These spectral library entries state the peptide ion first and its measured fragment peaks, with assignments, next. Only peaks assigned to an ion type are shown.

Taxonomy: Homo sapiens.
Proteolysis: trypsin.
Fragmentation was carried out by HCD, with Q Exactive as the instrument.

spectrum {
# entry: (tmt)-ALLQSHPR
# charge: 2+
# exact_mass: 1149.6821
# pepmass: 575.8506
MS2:
110.072;43 immonium H|112.088;6 immonium R-17|158.093;3 y1-17|175.119;15 y1|230.171;100 whole tag|255.146;25 y2-17|272.173;21 y2|273.214;16 a1
301.209;18 b1|386.300;5 a2|414.293;25 b2|527.378;18 b3|567.342;12 precursor-17(2+)|624.322;7 y5|655.436;21 b4|724.463;6 b5-18
737.409;10 y6|742.471;24 b5|850.494;11 y7|861.514;6 b6-18|879.525;10 b6
}
Reliability: 0.99